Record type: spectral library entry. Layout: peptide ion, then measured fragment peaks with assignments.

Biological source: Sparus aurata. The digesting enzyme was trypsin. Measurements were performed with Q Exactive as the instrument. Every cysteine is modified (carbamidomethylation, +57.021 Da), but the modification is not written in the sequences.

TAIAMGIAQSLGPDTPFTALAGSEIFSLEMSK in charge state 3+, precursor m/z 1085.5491
226.116   245
228.133   475
229.117   176
230.112   260
231.096   180
234.143   190 y2
242.148   220 int(GIA)
243.132   215
244.090   265
245.127   189
256.127   166
282.891   226
284.122   237
286.174   258 b3
294.179   196
313.185   181 int(IAQ)
315.163   166
328.163   219
341.143   170
365.182   162 y3
375.199   373
494.224   168 y4
545.270   177 b6
625.287   199
658.356   308 b7
694.339   219 y6
729.388   212 b8
785.804   237
841.404   280 y7
857.448   221 b9
878.440   209
881.414   168
913.429   159
944.488   175 b10
954.490   188 y8
994.492   192
995.477   173
1021.173   174
1071.516   226
1116.631   390
1170.561   273 y10
1222.597   251
1227.578   747 y11
1298.617   573 y12
1302.733   189
1309.641   398 b14-NH3
1333.005   420
1338.170   167
1344.680   165
1411.697   196 y13
1419.211   160
1420.723   200
1456.703   346
1462.788   171
1482.752   295 y14
1531.757   213
1539.807   160
1546.848   999
1613.831   170
1623.804   253
1633.873   409
1768.149   215
1796.941   209
1827.892   158 y17
Chance of being right: 99%

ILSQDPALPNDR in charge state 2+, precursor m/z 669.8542
101.071   62 imm Q
105.066   49
120.080   20
129.102   64
130.086   21
136.075   78
147.112   77
169.096   44 int(PA)
173.128   25 int(LS-CO)
175.118   167 y1
181.060   26
198.086   20 int(SQ-H2O)
199.070   24
199.179   378 a2
201.122   40 int(LS)
216.097   134 int(SQ)
219.148   49
226.081   16
227.174   212 b2
242.185   18
244.091   55 int(QD)
247.143   151
249.158   26
251.101   55
260.195   87
279.096   60
282.180   31 int(PAL)
284.123   27 int(DPA)
311.169   21
313.112   19 int(SQD-H2O)
313.222   16
314.096   67
314.206   44 b3
331.123   211 int(SQD)
365.184   25
391.709   75 y7++
395.154   16
395.263   16
397.207   17 int(DPAL)
410.205   178
423.258   95
444.207   48 int(LSQD)
484.212   59 y4-NH3
501.239   468 y4
504.246   21 y9-H2O++
539.281   18 b5-H2O
557.290   40 b5
570.326   23
612.296   25
614.323   75 y5
685.359   54 y6
719.364   17
725.379   22 b7
765.385   26 y7-NH3
782.411   999 y7
866.432   16
887.461   22
888.465   28
897.437   155 y8
959.500   16
1008.473   23 y9-NH3
1025.496   36 y9
1112.527   227 y10
1225.611   22 y11
Chance of being right: 99%